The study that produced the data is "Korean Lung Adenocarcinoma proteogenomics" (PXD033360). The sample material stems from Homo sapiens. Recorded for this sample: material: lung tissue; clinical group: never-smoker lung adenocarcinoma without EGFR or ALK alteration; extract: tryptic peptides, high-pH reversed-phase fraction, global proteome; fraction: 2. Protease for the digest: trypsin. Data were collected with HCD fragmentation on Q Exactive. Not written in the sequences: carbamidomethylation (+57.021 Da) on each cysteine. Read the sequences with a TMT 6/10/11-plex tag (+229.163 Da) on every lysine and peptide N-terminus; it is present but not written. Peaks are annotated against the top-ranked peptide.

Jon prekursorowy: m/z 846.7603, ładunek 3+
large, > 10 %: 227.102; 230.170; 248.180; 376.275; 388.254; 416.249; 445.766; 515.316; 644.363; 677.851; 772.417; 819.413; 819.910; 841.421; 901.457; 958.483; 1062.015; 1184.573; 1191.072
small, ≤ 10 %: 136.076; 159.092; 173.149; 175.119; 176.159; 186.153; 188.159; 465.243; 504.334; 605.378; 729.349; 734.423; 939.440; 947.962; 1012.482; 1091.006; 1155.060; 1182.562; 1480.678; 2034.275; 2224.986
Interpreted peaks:
m/z 230.170: intact tag
m/z 445.766: y5++
m/z 416.249: b1+
m/z 376.275: y1+
m/z 819.910: y11++ iso1
m/z 644.363: b3+
m/z 772.417: b4+
m/z 901.457: b5+
m/z 677.851: y8++
m/z 958.483: b6+
m/z 1184.573: b8+
m/z 1062.015: y15++
m/z 227.102: internal-PE
m/z 819.413: y11++
m/z 388.254: a1+
m/z 515.316: b2+
m/z 734.423: y4+
m/z 605.378: y3+
m/z 504.334: y2+
m/z 159.092: imm. W
m/z 947.962: y13++
m/z 1012.482: y14++
m/z 136.076: imm. Y
m/z 939.440: y13-NH3++
Best candidate: WVEQEGPEYWDRETQK - 0.99
Calculated monoisotopic mass: 2537.2592 Da; Precursor error: -0.1 ppm; Bonds covered: 12 of 15; From protein: HLA class I histocompatibility antigen, C alpha chain (HLA-C, P10321); Protein positions: 75-90; Neutral mass: 2537.259 Da; Order not fixed by the main ion series: P7-E8, Y9-D11